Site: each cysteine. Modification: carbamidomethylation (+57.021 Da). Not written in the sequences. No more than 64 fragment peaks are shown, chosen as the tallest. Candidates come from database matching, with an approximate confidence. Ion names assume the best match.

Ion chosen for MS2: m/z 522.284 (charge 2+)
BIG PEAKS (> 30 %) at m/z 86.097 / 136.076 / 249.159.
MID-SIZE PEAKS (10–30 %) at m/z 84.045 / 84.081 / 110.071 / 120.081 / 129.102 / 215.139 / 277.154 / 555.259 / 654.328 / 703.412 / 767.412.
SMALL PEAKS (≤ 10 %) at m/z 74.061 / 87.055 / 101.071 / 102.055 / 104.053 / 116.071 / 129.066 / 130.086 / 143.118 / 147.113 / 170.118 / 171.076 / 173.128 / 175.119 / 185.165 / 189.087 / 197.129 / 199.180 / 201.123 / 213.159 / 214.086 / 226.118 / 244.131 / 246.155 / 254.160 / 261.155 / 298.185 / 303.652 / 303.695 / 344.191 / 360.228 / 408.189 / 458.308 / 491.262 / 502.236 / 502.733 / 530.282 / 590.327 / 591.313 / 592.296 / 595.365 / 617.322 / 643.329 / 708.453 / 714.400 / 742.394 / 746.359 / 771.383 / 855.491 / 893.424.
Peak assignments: 147.113 (y1 +K), 261.155 (y2 +N), 408.189 (y3 +M(ox)), 555.259 (y4 +F), 654.328 (y5 +V), 767.412 (y6 +I), 277.154 (b2 +YL), 129.102 (y1-H2O), 130.086 (y1-NH3), 244.131 (y2-NH3), 344.191 (y3-CH4SO), 491.262 (y4-CH4SO), 590.327 (y5-CH4SO), 703.412 (y6-CH4SO), 249.159 (a2), 185.165 (int(IV-CO)), 213.159 (int(IV)), 360.228 (int(IVF)), 84.081 (imm K-NH3), 86.097 (imm L/I), 87.055 (imm N), 104.053 (imm M), 120.081 (imm F), 136.076 (imm Y)
Matches: {"YLIVFM(ox)NK": 0.99}
Elemental formula: C50H78N10O12S | Calculated mass: 1042.5521 Da | Share of listed intensity explained: 62% | Protein: Elongation factor Tu (tuf, P72483) | Residues: 133-140 | Taxon: Streptococcus mutans | Precursor neutral mass: 1042.553 Da
Probable co-eluting peptide: RPFQNVLIHGLIR, charge 3, m/z 521.65; its peaks: 175.119 (y1), 254.160 (b2), 458.308 (y4), 595.365 (y5), 643.329 (b5), 708.453 (y6), 742.394 (b6)

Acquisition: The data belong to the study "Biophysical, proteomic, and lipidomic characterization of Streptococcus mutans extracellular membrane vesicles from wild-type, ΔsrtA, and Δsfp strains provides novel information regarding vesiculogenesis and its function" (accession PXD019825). Taxon: Streptococcus mutans serotype C. The sample: material: cytoplasmic membrane; medium: Terleckyj defined medium; genotype: wild type. Enzyme: trypsin. Spectrometer: Q Exactive HF.